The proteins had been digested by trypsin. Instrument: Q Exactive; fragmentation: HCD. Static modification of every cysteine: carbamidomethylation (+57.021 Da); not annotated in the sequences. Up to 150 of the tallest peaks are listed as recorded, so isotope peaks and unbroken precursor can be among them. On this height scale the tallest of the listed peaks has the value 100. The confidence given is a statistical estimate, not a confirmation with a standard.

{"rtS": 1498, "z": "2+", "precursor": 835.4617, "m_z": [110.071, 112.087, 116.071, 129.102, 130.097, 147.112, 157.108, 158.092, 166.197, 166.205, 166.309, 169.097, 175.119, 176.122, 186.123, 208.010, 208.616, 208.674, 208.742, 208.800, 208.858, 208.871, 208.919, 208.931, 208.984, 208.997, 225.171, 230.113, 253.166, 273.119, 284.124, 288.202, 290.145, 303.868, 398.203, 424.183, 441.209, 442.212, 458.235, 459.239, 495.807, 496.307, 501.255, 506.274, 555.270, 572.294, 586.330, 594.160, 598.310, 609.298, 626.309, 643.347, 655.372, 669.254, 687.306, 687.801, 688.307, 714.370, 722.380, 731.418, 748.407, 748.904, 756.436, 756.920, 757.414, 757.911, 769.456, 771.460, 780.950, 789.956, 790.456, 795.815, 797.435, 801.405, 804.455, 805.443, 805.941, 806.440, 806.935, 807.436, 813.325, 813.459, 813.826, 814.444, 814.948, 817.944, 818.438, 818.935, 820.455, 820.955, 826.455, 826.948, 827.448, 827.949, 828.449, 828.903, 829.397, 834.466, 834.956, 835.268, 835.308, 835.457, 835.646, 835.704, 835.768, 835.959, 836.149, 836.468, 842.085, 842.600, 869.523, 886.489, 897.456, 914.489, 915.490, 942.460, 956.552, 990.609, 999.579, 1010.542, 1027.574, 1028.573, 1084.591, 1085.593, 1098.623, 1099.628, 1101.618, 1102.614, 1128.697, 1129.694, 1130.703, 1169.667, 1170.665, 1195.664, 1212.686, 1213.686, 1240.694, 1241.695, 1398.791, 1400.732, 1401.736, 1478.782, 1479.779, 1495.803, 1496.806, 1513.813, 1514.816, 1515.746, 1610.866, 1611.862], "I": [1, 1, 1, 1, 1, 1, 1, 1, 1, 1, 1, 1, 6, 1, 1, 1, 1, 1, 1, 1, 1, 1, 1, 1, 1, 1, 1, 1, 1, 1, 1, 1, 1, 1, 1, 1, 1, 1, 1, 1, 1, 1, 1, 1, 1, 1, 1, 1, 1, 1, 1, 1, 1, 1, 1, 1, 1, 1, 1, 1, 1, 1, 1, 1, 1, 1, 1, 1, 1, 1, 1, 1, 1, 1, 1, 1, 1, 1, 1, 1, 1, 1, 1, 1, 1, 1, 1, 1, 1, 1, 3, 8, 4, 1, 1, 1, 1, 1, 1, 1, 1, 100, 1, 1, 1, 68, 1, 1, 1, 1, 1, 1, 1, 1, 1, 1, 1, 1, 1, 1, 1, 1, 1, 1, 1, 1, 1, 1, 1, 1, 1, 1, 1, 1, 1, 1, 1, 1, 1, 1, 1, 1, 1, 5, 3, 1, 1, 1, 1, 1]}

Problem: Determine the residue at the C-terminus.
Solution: Arginine (R).

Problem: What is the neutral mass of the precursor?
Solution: 1668.909 Da, the result of (m/z minus 1.00728) times 2.

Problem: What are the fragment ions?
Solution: 112.087 is immonium R-NH3, 157.108 is y1-H2O, 158.092 is y1-NH3, 169.097 is int PA, 175.119 is y1, 176.122 is y1 isotope, 186.123 is int GK, 230.113 is int AAS, 253.166 is b2-NH3, 273.119 is y2-NH3, 284.124 is int PAD, 290.145 is y2, 441.209 is y4-NH3, 442.212 is y4-NH3 isotope, 458.235 is y4, 459.239 is y4 isotope, 501.255 is b4, 555.270 is b5-NH3, 572.294 is b5, 586.330 is y5, 626.309 is b6-NH3, 643.347 is y6, 655.372 is b13(2+), 714.370 is b7, 748.407 is b15(2+), 748.904 is b15(2+) isotope, 756.436 is y7, 757.414 is y15(2+), 757.911 is y15(2+) isotope, 801.405 is b8, 826.455 is precursor-H2O(2+), 826.948 is precursor-NH3(2+), 827.448 is precursor-NH3(2+) isotope, 827.949 is precursor-NH3(2+) 2nd isotope, 828.449 is precursor-NH3(2+) 3rd isotope, 835.457 is precursor(2+), 869.523 is y8, 886.489 is a9, 897.456 is b9-NH3, 914.489 is b9, 915.490 is b9 isotope, 956.552 is y9, 999.579 is a10, 1010.542 is b10-NH3, 1027.574 is b10, 1028.573 is b10 isotope, 1084.591 is b11, 1085.593 is b11 isotope, 1098.623 is y11, 1099.628 is y11 isotope, 1169.667 is y12, 1170.665 is y12 isotope, 1195.664 is b12-NH3, 1212.686 is b12, 1213.686 is b12 isotope, 1240.694 is y13, 1241.695 is y13 isotope, 1400.732 is y14, 1401.736 is y14 isotope, 1478.782 is b15-NH3, 1479.779 is b15-NH3 isotope, 1495.803 is b15, 1496.806 is b15 isotope, 1513.813 is y15, 1514.816 is y15 isotope

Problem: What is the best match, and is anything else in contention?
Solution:
#1 RLCAAAASILGKPADR: very high, 99%

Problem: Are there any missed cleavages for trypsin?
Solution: The count is 1, after R1.

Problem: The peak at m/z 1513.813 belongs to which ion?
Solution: The peak at m/z 1513.813 comes from y15, that is, the last 15 residues (LCAAAASILGKPADR), charge 1+.